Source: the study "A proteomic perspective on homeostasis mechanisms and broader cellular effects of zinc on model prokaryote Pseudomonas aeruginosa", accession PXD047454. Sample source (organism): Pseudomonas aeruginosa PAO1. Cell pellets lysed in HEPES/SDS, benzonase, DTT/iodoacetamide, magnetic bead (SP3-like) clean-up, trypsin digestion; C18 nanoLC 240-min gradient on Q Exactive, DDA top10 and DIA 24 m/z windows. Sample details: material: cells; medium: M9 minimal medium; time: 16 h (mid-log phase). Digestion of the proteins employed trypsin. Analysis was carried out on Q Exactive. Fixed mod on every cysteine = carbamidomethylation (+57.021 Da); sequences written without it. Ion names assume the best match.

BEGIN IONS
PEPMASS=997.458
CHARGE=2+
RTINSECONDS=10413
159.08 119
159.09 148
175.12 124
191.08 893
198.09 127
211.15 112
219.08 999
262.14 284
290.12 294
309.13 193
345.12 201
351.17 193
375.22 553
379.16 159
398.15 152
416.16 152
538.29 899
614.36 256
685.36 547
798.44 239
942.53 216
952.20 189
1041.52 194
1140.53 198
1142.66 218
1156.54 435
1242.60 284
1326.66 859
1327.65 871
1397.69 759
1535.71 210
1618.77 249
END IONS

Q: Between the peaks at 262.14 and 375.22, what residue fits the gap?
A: Peak-to-peak difference 113.08; matches leucine or isoleucine (L/I), residue mass 113.08.

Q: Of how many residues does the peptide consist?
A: 18 residues long.

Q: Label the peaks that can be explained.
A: int. AS (159.08); a2+ (191.08); b2+ (219.08); y2+ (262.14); b3+ (290.12); y3+ (375.22); int. ASGY (379.16); b5-H2O+ (416.16); y4+ (538.29); y5+ (685.36); y6+ (798.44); y8+ (1041.52); y9+ (1156.54); y11+ (1326.66); y11+ 13C (1327.65); y12+ (1397.69)

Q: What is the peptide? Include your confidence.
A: SMASGYAGLDNELFYLDK (confidence 90%)

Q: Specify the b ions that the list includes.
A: b2 and b3.